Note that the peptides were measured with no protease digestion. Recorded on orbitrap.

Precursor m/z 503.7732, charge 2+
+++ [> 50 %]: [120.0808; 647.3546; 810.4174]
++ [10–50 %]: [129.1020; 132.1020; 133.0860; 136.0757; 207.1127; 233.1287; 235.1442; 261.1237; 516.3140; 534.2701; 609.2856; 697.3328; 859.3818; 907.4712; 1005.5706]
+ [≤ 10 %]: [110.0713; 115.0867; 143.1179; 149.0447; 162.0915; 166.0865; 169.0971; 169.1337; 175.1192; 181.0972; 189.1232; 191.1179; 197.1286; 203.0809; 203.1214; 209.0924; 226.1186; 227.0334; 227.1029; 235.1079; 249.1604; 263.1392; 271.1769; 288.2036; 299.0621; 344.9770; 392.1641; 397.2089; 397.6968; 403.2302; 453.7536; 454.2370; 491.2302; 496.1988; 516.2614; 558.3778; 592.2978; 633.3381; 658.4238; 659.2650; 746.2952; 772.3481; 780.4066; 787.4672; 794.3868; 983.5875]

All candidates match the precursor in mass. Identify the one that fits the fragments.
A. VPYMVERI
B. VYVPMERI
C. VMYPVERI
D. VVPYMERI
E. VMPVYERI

Result: A, VPYMVERI.

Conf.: confident
Marked peaks:
  132.1020 y1
  136.0757 imm Y
  169.1337 a2
  197.1286 b2
  233.1287 int. PY-CO
  261.1237 int. PY
  271.1769 y2-NH3
  288.2036 y2
  392.1641 int. PYM
  454.2370 y7(2+)
  491.2302 b4
  516.2614 int. MVER
  516.3140 y4
  647.3546 y5
  810.4174 y6
  907.4712 y7